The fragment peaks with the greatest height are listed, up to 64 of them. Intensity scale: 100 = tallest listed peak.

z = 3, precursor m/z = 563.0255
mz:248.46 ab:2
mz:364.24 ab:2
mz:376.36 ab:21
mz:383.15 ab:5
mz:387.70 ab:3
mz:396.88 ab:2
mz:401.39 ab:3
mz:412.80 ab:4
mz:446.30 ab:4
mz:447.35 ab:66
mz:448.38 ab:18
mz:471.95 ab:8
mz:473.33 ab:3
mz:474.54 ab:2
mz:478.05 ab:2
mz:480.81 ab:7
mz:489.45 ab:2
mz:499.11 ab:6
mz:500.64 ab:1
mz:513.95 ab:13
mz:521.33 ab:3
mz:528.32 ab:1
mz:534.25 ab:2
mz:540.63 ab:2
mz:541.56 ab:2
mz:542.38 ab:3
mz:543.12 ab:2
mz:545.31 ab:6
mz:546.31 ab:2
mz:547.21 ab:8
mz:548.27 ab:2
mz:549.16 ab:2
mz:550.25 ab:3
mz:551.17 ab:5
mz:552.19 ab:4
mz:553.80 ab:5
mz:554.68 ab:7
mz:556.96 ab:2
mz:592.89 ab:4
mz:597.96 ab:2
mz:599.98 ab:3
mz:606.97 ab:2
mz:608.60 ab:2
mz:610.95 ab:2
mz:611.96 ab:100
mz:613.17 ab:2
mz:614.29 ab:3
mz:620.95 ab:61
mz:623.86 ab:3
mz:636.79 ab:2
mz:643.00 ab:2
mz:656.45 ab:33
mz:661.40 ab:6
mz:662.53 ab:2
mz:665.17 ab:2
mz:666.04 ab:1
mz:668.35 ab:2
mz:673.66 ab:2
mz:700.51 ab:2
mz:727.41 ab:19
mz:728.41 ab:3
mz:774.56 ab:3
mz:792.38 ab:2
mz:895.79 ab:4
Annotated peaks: y1 +K[+229.1629] 376.36; y2 +A 447.35; y4 +TI 661.40; y5 +M 792.38; y7²⁺ +PA 480.81; b4 727.41; b5²⁺ +P 412.80; b6 +A 895.79; b7²⁺ +M 513.95; b9²⁺ +TI 620.95; b10²⁺ +A 656.45; y3-H2O 542.38; y7-H2O²⁺ 471.95; b9-H2O²⁺ 611.96; y4 isotope 662.53; b4 isotope 728.41
Peptide call: [+229.1629]-TLK[+42.0106]IPAMTIAK[+229.1629] (confidence 99%)
Mods: a TMT 6/10/11-plex tag on the N-terminus, acetylation on K3 and a TMT 6/10/11-plex tag on K11
Calculated mass: 1686.0519 Da
Matched intensity: 70%
Cleavages seen: 6 of 10
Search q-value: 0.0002
From protein: 60 kDa heat shock protein, mitochondrial (HSPD1, P10809)
Organism: Homo sapiens

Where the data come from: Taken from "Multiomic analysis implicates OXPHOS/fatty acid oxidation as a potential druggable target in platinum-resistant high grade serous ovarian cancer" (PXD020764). The specimen is from Homo sapiens. Proteolysis was carried out with trypsin. Instrument and fragmentation method: Orbitrap Fusion, CID. Fragments were measured at unit resolution, so match them within 0.5 m/z.